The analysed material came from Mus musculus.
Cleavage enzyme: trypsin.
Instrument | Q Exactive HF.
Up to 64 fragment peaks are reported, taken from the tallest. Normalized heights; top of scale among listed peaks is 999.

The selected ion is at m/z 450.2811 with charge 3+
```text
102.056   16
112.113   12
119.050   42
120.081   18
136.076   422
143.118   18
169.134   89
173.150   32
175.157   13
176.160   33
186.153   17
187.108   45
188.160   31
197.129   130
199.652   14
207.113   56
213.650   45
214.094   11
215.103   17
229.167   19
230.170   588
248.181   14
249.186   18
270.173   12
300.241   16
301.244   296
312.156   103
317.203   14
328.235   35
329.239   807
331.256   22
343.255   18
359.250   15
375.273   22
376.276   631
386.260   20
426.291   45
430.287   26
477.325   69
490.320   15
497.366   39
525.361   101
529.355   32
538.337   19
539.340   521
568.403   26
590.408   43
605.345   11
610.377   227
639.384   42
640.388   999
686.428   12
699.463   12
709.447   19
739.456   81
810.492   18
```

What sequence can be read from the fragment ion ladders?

The precursor appears at m/z 450.2811 with charge 3+; its neutral mass is 1347.821 Da.

Stepping through the y ions from the C-terminus, beginning from water plus a proton (19.018):
y1 376.276: +357.258 = K(+229.16)
y2 539.340: +163.064 = Y
y3 610.377: +71.037 = A
y4 709.447: +99.070 = V
MH+ - last y ion: 639.38 = residues left unassigned

Beginning at a proton (1.007), read the b ions from the N-terminus:
b1 329.239: +328.232 = V with the terminal +229.16
b2 426.291: +97.052 = P
b3 525.361: +99.070 = V
b4 640.388: +115.027 = D
b5 739.456: +99.068 = V
b6 810.492: +71.036 = A
Gap from the last b ion to MH+ - H2O: 520.33 = a gap that fits K(+229.16) + Y (order open)

So the match is [TMT6plex]-VPVDVAYK[TMT6plex], and its mass works out to 1347.817 Da.

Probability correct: 99%
Labelled peaks:
  136.076 immonium Y
  169.134 internal-PV-CO
  187.108 internal-VD-CO
  197.129 internal-PV
  215.103 internal-VD
  230.170 intact tag
  270.173 y2++
  301.244 a1
  312.156 internal-PVD
  329.239 b1
  359.250 y1-NH3
  376.276 y1
  426.291 b2
  497.366 a3
  525.361 b3
  539.340 y2
  610.377 y3
  640.388 b4
  709.447 y4
  739.456 b5
  810.492 b6